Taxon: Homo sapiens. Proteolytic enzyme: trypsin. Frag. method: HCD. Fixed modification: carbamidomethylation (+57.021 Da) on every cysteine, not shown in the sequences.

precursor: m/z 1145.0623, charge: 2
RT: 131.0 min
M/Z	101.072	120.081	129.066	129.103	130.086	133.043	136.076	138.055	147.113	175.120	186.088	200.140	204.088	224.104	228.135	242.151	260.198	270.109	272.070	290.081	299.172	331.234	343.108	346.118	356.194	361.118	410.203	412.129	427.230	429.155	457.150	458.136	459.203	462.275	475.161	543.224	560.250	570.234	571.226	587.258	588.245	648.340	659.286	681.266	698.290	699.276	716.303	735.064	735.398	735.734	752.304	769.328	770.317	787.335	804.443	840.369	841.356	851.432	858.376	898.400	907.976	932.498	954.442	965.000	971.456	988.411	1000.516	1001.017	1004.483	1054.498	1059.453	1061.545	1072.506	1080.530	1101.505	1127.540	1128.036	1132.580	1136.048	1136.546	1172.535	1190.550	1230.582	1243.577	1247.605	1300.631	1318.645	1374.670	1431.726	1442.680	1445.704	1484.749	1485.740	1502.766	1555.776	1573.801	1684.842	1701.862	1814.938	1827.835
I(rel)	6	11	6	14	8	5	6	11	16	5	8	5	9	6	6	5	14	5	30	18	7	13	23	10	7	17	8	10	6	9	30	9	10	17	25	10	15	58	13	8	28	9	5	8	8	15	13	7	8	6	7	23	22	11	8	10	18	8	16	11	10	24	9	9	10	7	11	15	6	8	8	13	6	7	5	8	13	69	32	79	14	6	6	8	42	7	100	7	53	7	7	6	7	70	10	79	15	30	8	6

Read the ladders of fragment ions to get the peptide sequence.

Neutral mass 2288.110 Da (precursor m/z 1145.0623, 2+).

For the y series, read from the C-terminus and start from water plus a proton (19.018):
y1 147.113: +128.095 = K
y2 260.198: +113.085 = L/I
y3 331.234: +71.036 = A
y4 462.275: +131.041 = M
y? 648.340: +186.065 = possibly W, or A + D, or E + G
y? 804.443: +156.103 = R
y? 932.498: +128.055 = Q
y? 1061.545: +129.047 = E
y? 1132.580: +71.035 = A
y? 1247.605: +115.025 = D
y? 1318.645: +71.040 = A
y? 1431.726: +113.081 = L/I
y? 1502.766: +71.040 = A
y? 1573.801: +71.035 = A
y? 1701.862: +128.061 = Q
y? 1814.938: +113.076 = L/I
Intact peptide (MH+) less the final y ion: 474.18 = a gap that this step does not resolve

Reading from the N-terminal end, the b series starts at a proton (1.007):
b2 290.081: +289.074 = possibly C(+57.02) + E
b3 361.118: +71.037 = A
b4 475.161: +114.043 = N
b5 588.245: +113.084 = L/I
b6 716.303: +128.058 = Q
b7 787.335: +71.032 = A
b8 858.376: +71.041 = A
b9 971.456: +113.080 = L/I
b? 1827.835: +856.379 = a gap that this step does not resolve

From these steps alone: <289.074>ANLQAALADAEQR<186.065>MALK. Any L could be I.

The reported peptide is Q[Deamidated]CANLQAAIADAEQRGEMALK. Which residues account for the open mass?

Q[Deamidated]C[Carbamidomethyl] weighs 289.073, for the gap of 289.074.
GE weighs 186.064, for the gap of 186.065.
Total: 2288.089 Da calculated, 2288.110 Da from the precursor.

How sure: 90%
What each peak is:
* 101.072 = imm. Q
* 129.103 = y(1)-H2O
* 130.086 = y(1)-NH3
* 133.043 = imm. C(cam)
* 147.113 = y(1)
* 186.088 = int. AN
* 200.140 = int. NL-CO
* 228.135 = int. NL
* 242.151 = int. LQ
* 260.198 = y(2)
* 272.070 = b(2)-H2O
* 290.081 = b(2)
* 299.172 = int. ANL
* 331.234 = y(3)
* 343.108 = b(3)-H2O
* 346.118 = int. CAN
* 356.194 = int. NLQ
* 361.118 = b(3)
* 427.230 = int. ANLQ
* 457.150 = b(4)-H2O
* 458.136 = b(4)-NH3
* 459.203 = int. CANL
* 462.275 = y(4)
* 475.161 = b(4)
* 560.250 = a(5)
* 570.234 = b(5)-H2O
* 588.245 = b(5)
* 648.340 = y(6)
* 698.290 = b(6)-H2O
* 699.276 = b(6)-NH3
* 716.303 = b(6)
* 769.328 = b(7)-H2O
* 770.317 = b(7)-NH3
* 787.335 = b(7)
* 804.443 = y(7)
* 840.369 = b(8)-H2O
* 841.356 = b(8)-NH3
* 851.432 = y(16)++
* 858.376 = b(8)
* 907.976 = y(17)++
* 932.498 = y(8)
* 954.442 = b(9)-NH3
* 965.000 = y(18)++
* 971.456 = b(9)
* 1000.516 = y(19)++
* 1001.017 = y(19)++ isotope
* 1061.545 = y(9)
* 1080.530 = y(20)++
* 1132.580 = y(10)
* 1136.048 = precursor-H2O++
* 1136.546 = precursor-NH3++
* 1230.582 = y(11)-NH3
* 1247.605 = y(11)
* 1300.631 = y(12)-H2O
* 1318.645 = y(12)
* 1431.726 = y(13)
* 1484.749 = y(14)-H2O
* 1485.740 = y(14)-NH3
* 1502.766 = y(14)
* 1573.801 = y(15)
* 1684.842 = y(16)-NH3
* 1701.862 = y(16)
* 1814.938 = y(17)
* 1827.835 = b(17)